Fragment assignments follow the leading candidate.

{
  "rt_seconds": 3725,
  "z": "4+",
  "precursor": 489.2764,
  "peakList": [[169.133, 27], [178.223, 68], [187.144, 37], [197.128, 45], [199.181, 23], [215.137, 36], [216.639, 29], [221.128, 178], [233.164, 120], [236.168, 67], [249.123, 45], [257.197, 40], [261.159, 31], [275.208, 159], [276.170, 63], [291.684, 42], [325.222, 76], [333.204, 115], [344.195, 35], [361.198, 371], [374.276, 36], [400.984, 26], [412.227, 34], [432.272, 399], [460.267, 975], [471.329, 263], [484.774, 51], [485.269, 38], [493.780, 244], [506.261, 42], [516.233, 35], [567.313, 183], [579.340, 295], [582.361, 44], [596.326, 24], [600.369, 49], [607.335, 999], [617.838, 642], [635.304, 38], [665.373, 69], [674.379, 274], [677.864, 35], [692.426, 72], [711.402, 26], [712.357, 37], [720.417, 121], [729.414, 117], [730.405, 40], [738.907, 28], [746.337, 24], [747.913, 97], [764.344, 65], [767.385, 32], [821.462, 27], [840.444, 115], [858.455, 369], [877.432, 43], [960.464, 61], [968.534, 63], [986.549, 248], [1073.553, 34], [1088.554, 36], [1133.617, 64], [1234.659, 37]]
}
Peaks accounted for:
y2 275.208
y3 374.276
y4 471.329
y4²⁺ 236.168
y5 600.369
y6 729.414
y7 858.455
y8 986.549
y8²⁺ 493.780
y9 1133.617
y9²⁺ 567.313
y10 1234.659
y10²⁺ 617.838
y10³⁺ 412.227
y11²⁺ 674.379
y12²⁺ 747.913
b3 361.198
b4 460.267
b5 607.335
b6 720.417
b7 821.462
b8 968.534
b8²⁺ 484.774
b11²⁺ 677.864
b14²⁺ 840.444
y2-H2O 257.197
y5-H2O 582.361
y5-H2O²⁺ 291.684
y6-H2O 711.402
y8-NH3²⁺ 485.269
y11-H2O²⁺ 665.373
y12-H2O²⁺ 738.907
a3 333.204
a4 432.272
a5 579.340
a6 692.426
int. PV-CO 169.133
int. IT-CO 187.144
int. PV 197.128
int. IT 215.137
int. TF-CO 221.128
int. FI-CO 233.164
int. TF 249.123
int. FI 261.159
int. FK 276.170
int. PVK 325.222
int. TFKE 506.261
int. KEEE 516.233
Candidate peptides:
1. RGFVFITFKEEEPVKK - high, 99%
Mods: none
Chemical formula: C93H144N22O24
Explained intensity: 92%
Bonds covered: 12 of 15
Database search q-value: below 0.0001
From protein: Heterogeneous nuclear ribonucleoprotein A/B (HNRNPAB, Q99729)
Measured neutral mass: 1953.076 Da

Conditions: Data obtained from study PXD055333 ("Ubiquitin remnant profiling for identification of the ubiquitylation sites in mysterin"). Source species: Homo sapiens. The sample: strain: HEK293T; material: cells; genotype: mysterin RZ finger mutant (H4509A) overexpression; extract: K-ε-GG ubiquitin remnant peptide enrichment. Digestion of the proteins employed trypsin. Acquisition details: instrument Orbitrap Fusion Lumos, fragmentation HCD.